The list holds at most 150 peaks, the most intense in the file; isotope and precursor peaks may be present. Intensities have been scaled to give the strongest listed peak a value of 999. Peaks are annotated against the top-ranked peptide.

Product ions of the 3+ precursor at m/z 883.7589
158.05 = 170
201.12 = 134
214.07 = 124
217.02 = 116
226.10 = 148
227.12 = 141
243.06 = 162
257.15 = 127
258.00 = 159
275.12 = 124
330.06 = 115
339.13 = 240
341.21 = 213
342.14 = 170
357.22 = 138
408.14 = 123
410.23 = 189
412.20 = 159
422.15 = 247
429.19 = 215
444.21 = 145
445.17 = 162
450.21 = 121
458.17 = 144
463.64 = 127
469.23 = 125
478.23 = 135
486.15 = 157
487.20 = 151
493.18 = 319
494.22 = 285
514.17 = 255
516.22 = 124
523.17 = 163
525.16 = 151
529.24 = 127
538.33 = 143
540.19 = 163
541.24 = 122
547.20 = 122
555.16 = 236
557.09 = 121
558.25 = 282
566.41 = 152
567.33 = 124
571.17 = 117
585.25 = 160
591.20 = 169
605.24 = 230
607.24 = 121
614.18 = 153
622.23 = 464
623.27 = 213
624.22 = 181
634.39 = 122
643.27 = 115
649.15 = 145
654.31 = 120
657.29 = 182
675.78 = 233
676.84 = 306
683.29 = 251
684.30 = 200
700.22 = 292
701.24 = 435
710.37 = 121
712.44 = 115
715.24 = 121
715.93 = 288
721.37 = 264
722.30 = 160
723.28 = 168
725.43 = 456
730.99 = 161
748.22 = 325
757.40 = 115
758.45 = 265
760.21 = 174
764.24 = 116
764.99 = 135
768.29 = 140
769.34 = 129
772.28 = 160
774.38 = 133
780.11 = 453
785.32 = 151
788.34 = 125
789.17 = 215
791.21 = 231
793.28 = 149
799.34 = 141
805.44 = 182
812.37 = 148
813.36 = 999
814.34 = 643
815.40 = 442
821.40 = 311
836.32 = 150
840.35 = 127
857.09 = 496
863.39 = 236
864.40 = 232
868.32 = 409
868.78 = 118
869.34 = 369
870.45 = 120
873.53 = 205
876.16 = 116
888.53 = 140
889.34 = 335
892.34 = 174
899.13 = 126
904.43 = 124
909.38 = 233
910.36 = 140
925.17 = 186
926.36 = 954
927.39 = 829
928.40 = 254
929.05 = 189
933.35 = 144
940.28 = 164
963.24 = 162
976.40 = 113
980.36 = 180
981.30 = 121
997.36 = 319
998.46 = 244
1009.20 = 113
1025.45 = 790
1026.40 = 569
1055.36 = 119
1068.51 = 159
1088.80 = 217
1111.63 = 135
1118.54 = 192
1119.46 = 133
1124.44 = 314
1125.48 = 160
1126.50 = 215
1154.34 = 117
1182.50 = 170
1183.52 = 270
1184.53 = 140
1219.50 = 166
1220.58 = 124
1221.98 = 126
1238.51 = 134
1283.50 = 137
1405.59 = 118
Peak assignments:
275.12	y2+ +QK
422.15	y3+ +M[Oxidation]
493.18	y4+ +A
622.23	y5+ +E
721.37	y6+ +V
868.32	y7+ +F
997.36	y8+ +E
1182.50	y10+ +NA
1283.50	y11+ +T
514.17	b4+
571.17	b5+ +G
700.22	b6+ +E
926.36	b8+ +IL
463.64	b8++
1025.45	b9+ +V
1124.44	b10+ +V
1238.51	b11+ +N
257.15	y2-H2O+
605.24	y5-NH3+
980.36	y8-NH3+
909.38	b8-NH3+
725.43	b13-H2O++
813.36	b7+ or y14++
1068.51	y9+ or y19++
623.27	y5+ M+1
722.30	y6+ M+1
910.36	b8-NH3+ M+1
981.30	y8-NH3+ M+1
998.46	y8+ M+1
1026.40	b9+ M+1
1125.48	b10+ M+1
Top hit: DFNHGEILVVNQTNAEFVEAM[Oxidation]QK - high
Calculated monoisotopic mass: 2648.2541 Da; Backbone bonds with an ion: 16 of 22; Protein match: Pyruvate kinase (Tery_2926, Q110I2); Protein positions: 506-528; Order not fixed by the main ion series: D1-H4, N14-A15, Q22-K23

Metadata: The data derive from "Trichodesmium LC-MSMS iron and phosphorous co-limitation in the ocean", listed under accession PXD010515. The origin of the sample is Trichodesmium erythraeum IMS101. Recorded for this sample: strain: IMS101. Enzyme used for proteolysis: trypsin. Run on Orbitrap Fusion. Fragment masses are of low resolution, good to about 0.5 m/z.